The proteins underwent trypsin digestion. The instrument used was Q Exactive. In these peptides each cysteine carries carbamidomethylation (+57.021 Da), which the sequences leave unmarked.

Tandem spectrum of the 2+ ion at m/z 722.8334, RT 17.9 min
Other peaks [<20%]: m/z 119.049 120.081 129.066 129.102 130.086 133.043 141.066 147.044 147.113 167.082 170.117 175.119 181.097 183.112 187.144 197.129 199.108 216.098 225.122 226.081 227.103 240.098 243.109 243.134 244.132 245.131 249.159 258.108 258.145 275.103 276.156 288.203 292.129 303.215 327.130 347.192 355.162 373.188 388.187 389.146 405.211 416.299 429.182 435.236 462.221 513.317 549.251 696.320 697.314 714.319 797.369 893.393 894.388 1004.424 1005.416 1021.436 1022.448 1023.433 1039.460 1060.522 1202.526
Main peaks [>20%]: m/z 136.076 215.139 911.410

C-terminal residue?
Lysine, K.

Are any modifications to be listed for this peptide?
Negative.

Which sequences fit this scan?
  ELYQNTFSDAEK - high, 99%

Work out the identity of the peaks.
| m/z | ion |
|---|---|
| 136.076 | immonium Y |
| 215.139 | a2 |
| 911.410 | y8 |
| 243.134 | b2 |
| 292.129 | int. YQ |
| 549.251 | y5 |
| 1022.448 | y9-NH3 |
| 347.192 | y3 |
| 129.102 | y1-H2O |
| 696.320 | y6 |
| 797.369 | y7 |
| 147.113 | y1 |
| 120.081 | immonium F |
| 462.221 | y4 |
| 894.388 | y8-NH3 |
| 1039.460 | y9 |
| 225.122 | b2-H2O |
| 130.086 | y1-NH3 |
| 1202.526 | y10 |
| 258.145 | y2-H2O |
| 276.156 | y2 |
| 388.187 | b3-H2O |
| 216.098 | int. NT |
| 893.393 | y8-H2O |
| 243.109 | int. QN |
| 714.319 | prec-NH3(2+) |
| 405.211 | int. LYQ |

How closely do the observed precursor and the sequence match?
The calculated m/z is 722.8332, so the error is +0.3 ppm.

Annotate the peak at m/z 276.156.
What appears at m/z 276.156 is y2, namely the last 2 residues (EK), charge 1+.